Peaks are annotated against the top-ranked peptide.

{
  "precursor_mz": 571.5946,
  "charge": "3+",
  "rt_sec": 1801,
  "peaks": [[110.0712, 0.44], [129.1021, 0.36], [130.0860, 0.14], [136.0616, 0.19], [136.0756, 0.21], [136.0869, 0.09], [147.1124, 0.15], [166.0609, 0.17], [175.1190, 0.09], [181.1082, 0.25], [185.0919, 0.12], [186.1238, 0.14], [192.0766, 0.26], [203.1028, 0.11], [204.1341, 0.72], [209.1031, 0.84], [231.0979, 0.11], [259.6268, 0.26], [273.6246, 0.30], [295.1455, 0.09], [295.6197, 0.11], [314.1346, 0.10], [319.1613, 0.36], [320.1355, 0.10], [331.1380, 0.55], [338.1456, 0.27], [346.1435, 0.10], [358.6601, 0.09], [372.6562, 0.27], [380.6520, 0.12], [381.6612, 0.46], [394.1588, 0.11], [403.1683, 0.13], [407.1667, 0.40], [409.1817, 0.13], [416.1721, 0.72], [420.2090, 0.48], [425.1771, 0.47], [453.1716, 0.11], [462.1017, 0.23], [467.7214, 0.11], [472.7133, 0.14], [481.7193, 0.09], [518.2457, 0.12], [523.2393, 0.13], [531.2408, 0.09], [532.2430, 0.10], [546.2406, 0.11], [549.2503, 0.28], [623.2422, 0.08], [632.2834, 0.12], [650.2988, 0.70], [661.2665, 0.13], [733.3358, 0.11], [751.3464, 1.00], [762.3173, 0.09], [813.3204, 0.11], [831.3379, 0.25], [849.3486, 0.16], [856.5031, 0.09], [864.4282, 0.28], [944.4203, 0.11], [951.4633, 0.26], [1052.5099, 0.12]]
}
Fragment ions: [(751.3464, "y7"), (209.1031, "b2"), (416.1721, "b8-H2O++"), (204.1341, "y2"), (650.2988, "y6"), (331.1380, "b6++"), (420.2090, "y4"), (425.1771, "b8++"), (381.6612, "b7++"), (110.0712, "H immonium"), (129.1021, "y1-H2O"), (319.1613, "y3"), (273.6246, "b5++"), (864.4282, "y8"), (549.2503, "y5"), (338.1456, "b3"), (372.6562, "b7-H2O++"), (951.4633, "y9"), (181.1082, "a2"), (831.3379, "b8-H2O"), (849.3486, "b8"), (147.1124, "y1"), (472.7133, "b9-H2O++"), (186.1238, "y2-H2O"), (130.0860, "y1-NH3"), (523.2393, "b10-H2O++"), (661.2665, "b6"), (409.1817, "b4"), (518.2457, "y10-NH3++"), (1052.5099, "y10"), (632.2834, "y6-H2O"), (185.0919, "TT-H2O internal"), (467.7214, "y9-NH3++"), (231.0979, "TE internal"), (453.1716, "EAHD internal"), (546.2406, "b5"), (203.1028, "TT internal"), (733.3358, "y7-H2O"), (944.4203, "b9-H2O"), (320.1355, "b3-H2O"), (532.2430, "b10++"), (531.2408, "y5-H2O"), (481.7193, "b9++"), (762.3173, "b7")]
Assignment: AHEAHDTSLTTETN(deam)GK
Assignment confidence: 99%
Other candidates: nothing close
PTMs: deamidation on N14; Formula: C69H109N21O30; Theoretical neutral mass: 1711.7649 Da; Precursor mass error: -1.7 ppm; Share of listed intensity explained: 80%; Cleavages seen: 14 of 15; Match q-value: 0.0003; Measured neutral mass: 1711.762 Da; Order not shown by the fragments: A1-H2

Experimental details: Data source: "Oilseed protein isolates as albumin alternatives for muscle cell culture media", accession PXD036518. Recorded for this sample: organism: Brassica napus; material: rapeseed protein isolate; extract: alkaline extraction, acid precipitation, soluble at pH 7.2, ultrafiltration 3 kDa. The proteins were cleaved with trypsin. Run on Orbitrap Exploris 480, fragmented with HCD.